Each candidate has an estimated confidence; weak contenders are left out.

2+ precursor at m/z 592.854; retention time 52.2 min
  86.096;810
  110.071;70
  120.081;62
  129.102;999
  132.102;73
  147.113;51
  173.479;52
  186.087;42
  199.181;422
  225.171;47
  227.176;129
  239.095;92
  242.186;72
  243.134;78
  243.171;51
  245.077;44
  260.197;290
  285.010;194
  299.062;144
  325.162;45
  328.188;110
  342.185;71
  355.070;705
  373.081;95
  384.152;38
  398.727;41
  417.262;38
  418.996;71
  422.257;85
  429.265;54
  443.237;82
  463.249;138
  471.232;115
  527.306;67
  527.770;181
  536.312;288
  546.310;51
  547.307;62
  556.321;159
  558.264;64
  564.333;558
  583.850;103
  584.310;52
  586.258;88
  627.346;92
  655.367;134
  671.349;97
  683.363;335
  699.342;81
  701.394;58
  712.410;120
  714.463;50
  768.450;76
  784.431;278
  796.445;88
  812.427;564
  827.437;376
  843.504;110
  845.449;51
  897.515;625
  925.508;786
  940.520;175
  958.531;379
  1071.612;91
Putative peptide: LLDERGQIKL
Confidence: almost certain
Calculated monoisotopic mass: 1183.6925 Da
Matched intensity: 49%
Cleavages seen: 8 of 9
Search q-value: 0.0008
Protein match: Dual specificity mitogen-activated protein kinase kinase 7 (MAP2K7, O14733)
Protein positions: 250-259
Species: Homo sapiens
Precursor neutral mass: 1183.693 Da
Fragment ions:
  86.096;810 = imm L/I
  110.071;70 = unknown
  120.081;62 = unknown
  129.102;999 = unknown
  132.102;73 = y1
  147.113;51 = unknown
  173.479;52 = unknown
  186.087;42 = unknown
  199.181;422 = a2
  225.171;47 = unknown
  227.176;129 = b2
  239.095;92 = unknown
  242.186;72 = y2-H2O
  243.134;78 = unknown
  243.171;51 = y2-NH3
  245.077;44 = unknown
  260.197;290 = y2
  285.010;194 = unknown
  299.062;144 = unknown
  325.162;45 = unknown
  328.188;110 = unknown
  342.185;71 = unknown
  355.070;705 = unknown
  373.081;95 = unknown
  384.152;38 = unknown
  398.727;41 = unknown
  417.262;38 = unknown
  418.996;71 = unknown
  422.257;85 = y7++
  429.265;54 = unknown
  443.237;82 = unknown
  463.249;138 = unknown
  471.232;115 = int(ERGQ)
  527.306;67 = b9++
  527.770;181 = unknown
  536.312;288 = y9++
  546.310;51 = unknown
  547.307;62 = unknown
  556.321;159 = unknown
  558.264;64 = unknown
  564.333;558 = unknown
  583.850;103 = prec-H2O++
  584.310;52 = unknown
  586.258;88 = unknown
  627.346;92 = b5
  655.367;134 = unknown
  671.349;97 = unknown
  683.363;335 = unknown
  699.342;81 = unknown
  701.394;58 = unknown
  712.410;120 = unknown
  714.463;50 = y6
  768.450;76 = unknown
  784.431;278 = a7
  796.445;88 = unknown
  812.427;564 = b7
  827.437;376 = unknown
  843.504;110 = y7
  845.449;51 = unknown
  897.515;625 = a8
  925.508;786 = b8
  940.520;175 = y8-H2O
  958.531;379 = y8
  1071.612;91 = y9

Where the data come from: Sample organism: Homo sapiens. The sample: run type: fraction series; strain: SK-N-MC expressing HLA-A*02:01; material: cells; health: Ewing sarcoma; treatment: interferon gamma; dose: 100 IU/mL; time: 24 h; extract: HLA class I peptides (bb7.2 immunoprecipitation); fraction: 10. Data were acquired on peptides that had not been treated with a protease. Fragmentation was carried out by HCD, with Orbitrap Fusion as the instrument.